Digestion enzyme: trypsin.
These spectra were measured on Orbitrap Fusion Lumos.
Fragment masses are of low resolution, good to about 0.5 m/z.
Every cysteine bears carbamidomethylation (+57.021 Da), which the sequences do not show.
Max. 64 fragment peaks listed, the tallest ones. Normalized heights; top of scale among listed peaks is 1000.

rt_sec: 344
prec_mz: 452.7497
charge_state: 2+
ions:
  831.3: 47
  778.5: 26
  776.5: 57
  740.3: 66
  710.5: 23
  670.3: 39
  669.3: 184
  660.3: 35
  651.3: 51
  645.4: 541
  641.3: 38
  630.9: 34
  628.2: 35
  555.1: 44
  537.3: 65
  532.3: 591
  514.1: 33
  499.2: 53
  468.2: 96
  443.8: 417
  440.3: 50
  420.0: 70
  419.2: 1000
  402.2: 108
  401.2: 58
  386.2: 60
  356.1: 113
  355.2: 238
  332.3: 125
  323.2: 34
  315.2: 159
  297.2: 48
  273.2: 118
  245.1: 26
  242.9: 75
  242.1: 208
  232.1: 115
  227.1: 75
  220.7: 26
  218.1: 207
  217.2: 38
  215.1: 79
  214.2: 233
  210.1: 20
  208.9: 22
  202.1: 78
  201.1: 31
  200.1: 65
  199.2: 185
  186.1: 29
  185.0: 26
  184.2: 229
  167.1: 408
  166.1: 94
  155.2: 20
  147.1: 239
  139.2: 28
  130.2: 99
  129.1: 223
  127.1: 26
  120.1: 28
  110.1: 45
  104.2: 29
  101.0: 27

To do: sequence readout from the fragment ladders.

The precursor, m/z 452.7497 with charge state 2+, has neutral mass 903.485 Da.

y series, read from the C-terminus, starting from water plus a proton (19.018):
y1 147.1: +128.1 = K/Q
y2 218.1: +71.0 = A
y3 332.3: +114.2 = N
y4 419.2: +86.9 = S
y5 532.3: +113.1 = L/I
y6 645.4: +113.1 = L/I
y7 776.5: +131.1 = M
From the final y ion to the whole peptide (MH+): 128.0 = K/Q

The peptide that matches is QMLISNAK, with a calculated mass of 903.485 Da. The mass differences alone cannot distinguish L from I or K from Q.

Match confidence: 99%
Peak labels: 147.1 y1; 218.1 y2; 332.3 y3; 419.2 y4; 532.3 y5; 645.4 y6; 323.2 y6 2+; 776.5 y7; 129.1 y1-H2O; 315.2 y3-NH3; 401.2 y4-H2O; 402.2 y4-NH3; 242.1 b2-H2O; 355.2 b3-H2O; 468.2 b4-H2O; 669.3 b6-H2O; 740.3 b7-H2O; 101.0 a1; 232.1 a2; 443.8 parent-H2O 2+; 104.2 M immonium; 420.0 y4 13C